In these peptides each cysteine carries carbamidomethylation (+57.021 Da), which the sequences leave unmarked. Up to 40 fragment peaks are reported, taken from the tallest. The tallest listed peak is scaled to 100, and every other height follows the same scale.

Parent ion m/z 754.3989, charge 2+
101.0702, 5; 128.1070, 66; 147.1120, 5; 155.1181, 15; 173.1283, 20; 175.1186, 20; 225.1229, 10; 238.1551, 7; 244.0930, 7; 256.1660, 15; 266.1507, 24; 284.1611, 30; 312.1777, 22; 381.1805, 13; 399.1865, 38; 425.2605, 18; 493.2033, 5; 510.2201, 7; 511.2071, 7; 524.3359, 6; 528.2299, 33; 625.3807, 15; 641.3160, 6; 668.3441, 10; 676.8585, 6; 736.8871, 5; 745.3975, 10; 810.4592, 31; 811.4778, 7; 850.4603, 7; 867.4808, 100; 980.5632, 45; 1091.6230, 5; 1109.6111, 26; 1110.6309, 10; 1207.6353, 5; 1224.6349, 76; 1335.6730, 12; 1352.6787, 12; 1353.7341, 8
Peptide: [+42.0106]-LQDELGGQTVLHR - confident
Formula: C64H106N20O22
Precursor mass error: +2.8 ppm
Matched intensity: 86%
Protein: Villin-like protein (VILL, O15195)
Organism: Homo sapiens
Residues whose order the peaks leave open: G7-Q8
Assignments:
| m/z | ion |
|---|---|
| 101.0702 | Imm-Q |
| 128.1070 | a(1) |
| 175.1186 | y(1) |
| 244.0930 | int. QD |
| 256.1660 | a(2) |
| 266.1507 | b(2)-H2O |
| 284.1611 | b(2) |
| 312.1777 | y(2) |
| 381.1805 | b(3)-H2O |
| 399.1865 | b(3) |
| 425.2605 | y(3) |
| 510.2201 | b(4)-H2O |
| 511.2071 | b(4)-NH3 |
| 524.3359 | y(4) |
| 528.2299 | b(4) |
| 625.3807 | y(5) |
| 641.3160 | b(5) |
| 668.3441 | y(12)-NH3²⁺ |
| 676.8585 | y(12)²⁺ |
| 745.3975 | precursor-H2O²⁺ |
| 810.4592 | y(7) |
| 850.4603 | y(8)-NH3 |
| 867.4808 | y(8) |
| 980.5632 | y(9) |
| 1109.6111 | y(10) |
| 1224.6349 | y(11) |
| 1335.6730 | y(12)-NH3 |
| 1352.6787 | y(12) |

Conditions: In terms of species, the sample is from Homo sapiens. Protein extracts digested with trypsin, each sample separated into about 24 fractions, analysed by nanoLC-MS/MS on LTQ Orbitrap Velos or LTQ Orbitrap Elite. Proteins were digested with trypsin. Dissociation method: HCD.